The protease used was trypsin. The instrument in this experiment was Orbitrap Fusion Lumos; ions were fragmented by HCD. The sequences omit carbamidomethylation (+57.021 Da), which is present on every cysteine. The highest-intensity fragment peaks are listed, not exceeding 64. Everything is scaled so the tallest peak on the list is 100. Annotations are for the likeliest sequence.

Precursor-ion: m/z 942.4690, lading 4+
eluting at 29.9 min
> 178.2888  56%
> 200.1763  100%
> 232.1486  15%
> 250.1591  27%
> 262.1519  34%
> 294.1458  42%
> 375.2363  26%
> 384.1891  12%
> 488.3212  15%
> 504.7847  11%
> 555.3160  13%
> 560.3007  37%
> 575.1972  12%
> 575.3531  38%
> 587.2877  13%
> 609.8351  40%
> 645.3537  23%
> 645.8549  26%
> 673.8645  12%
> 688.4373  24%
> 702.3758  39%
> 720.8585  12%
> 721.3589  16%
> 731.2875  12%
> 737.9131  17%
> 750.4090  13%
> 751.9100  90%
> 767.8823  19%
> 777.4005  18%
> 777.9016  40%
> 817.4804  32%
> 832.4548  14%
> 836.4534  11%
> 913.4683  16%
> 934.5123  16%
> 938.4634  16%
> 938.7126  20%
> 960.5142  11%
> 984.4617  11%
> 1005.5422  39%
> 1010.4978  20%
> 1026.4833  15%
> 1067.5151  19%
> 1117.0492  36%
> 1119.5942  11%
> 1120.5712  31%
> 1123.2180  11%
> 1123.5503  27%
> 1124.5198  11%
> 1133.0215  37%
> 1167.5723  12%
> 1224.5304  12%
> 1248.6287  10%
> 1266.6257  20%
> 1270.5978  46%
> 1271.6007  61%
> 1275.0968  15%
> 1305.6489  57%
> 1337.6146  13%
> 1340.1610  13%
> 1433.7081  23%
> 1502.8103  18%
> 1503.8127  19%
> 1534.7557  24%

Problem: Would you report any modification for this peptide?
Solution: None.

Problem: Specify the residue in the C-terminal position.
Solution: Residue: arginine (R).

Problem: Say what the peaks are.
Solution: {"262.1519": "y2+", "375.2363": "y3+", "488.3212": "y4+", "575.3531": "y5+", "688.4373": "y6+", "817.4804": "y7+", "1005.5422": "y9+", "1120.5712": "y10+", "1248.6287": "y11+", "1305.6489": "y12+", "1433.7081": "y13+", "1534.7557": "y14+", "767.8823": "y14++", "1133.0215": "y21++", "1275.0968": "y25++", "934.5123": "b9+", "1119.5942": "b11+", "560.3007": "b11++", "609.8351": "b12++", "645.3537": "b13++", "673.8645": "b14++", "702.3758": "b15++", "1502.8103": "b16+", "751.9100": "b16++", "1067.5151": "b22++", "1117.0492": "b23++", "1167.5723": "b24++", "575.1972": "int. PAMCD", "645.8549": "b13++ isotope", "1503.8127": "b16+ isotope"}

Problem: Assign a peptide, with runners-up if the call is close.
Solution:
#1 KALHEANAVGQVAGGVPAMCDGVTQGQDGMELSLLSR (prob. 99%)

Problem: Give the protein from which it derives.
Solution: Phosphogluconate dehydratase (edd, P0ADF7), residues 93 to 129.

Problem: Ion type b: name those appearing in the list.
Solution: b9, b11, b12, b13, b14, b15, b16, b22, b23 and b24.

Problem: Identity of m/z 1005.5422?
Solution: m/z 1005.5422 corresponds to y9+, i.e. the last 9 residues (GMELSLLSR), charge 1+.

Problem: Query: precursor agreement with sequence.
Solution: The calculated value is m/z 942.4632, and the resulting error is +6.2 ppm.